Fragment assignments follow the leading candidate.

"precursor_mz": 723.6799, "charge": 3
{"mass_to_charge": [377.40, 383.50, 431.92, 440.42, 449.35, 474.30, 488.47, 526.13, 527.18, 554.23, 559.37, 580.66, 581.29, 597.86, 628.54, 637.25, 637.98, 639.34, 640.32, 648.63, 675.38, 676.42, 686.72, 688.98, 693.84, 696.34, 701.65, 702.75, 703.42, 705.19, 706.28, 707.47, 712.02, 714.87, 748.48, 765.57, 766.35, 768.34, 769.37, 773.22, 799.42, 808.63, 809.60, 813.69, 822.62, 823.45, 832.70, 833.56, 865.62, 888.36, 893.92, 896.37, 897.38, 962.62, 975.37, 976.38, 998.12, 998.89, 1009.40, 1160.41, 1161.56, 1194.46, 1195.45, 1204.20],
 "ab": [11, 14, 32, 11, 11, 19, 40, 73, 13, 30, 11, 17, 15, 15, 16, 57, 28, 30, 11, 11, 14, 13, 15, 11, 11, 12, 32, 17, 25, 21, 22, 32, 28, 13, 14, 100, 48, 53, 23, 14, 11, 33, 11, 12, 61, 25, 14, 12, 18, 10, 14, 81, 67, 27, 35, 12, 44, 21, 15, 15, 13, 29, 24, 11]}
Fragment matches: b7+ or b14++ = 765.57; y7+ = 896.37; y4+ = 526.13; b15++ = 822.62; b12++ = 637.25; y6+ = 768.34; b18++ = 998.12; b9++ = 488.47; b9+ = 975.37; y14++ = 808.63; b13++ = 701.65; b5+ = 554.23; y5+ = 639.34; y10+ = 1194.46; b17++ = 962.62; y10+ isotope = 1195.45; y6+ isotope = 769.37; y15++ = 865.62; b12-H2O++ = 628.54; b11+ = 1160.41; y8+ = 1009.40; y10++ = 597.86; y4+ isotope = 527.18; b11+ isotope = 1161.56; b9+ isotope = 976.38; y5+ isotope = 640.32
Leading candidate: NPDLNPNPIGQLQELC[Methylthio]MAR, probability 0.99
PTMs: methylthio (MMTS) blocking on C16; Formula: C90H149N27O29S3; Calculated mass: 2168.0177 Da; Precursor error: +0.1 ppm; Cleavages seen: 10 of 18; Measured neutral mass: 2168.018 Da

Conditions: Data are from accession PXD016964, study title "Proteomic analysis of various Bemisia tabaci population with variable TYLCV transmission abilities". The sample derives from Bemisia tabaci. Whole-body proteomes of nine laboratory-reared whitefly populations from two cryptic species (MEAM1 and MED) differing in their ability to transmit Tomato yellow leaf curl virus were compared. The aim was to find insect and bacterial symbiont proteins associated with efficient virus transmission, with three biological and three technical replicates per population. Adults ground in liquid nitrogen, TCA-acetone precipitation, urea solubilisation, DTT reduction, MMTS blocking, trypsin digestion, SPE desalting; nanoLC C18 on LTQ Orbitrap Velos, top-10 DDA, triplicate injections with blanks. Sample details: material: whole adult insects; medium: cotton seedlings. Proteolysis: trypsin. Instrument: LTQ Orbitrap Velos. Expect fragment mass errors of up to 0.5 m/z.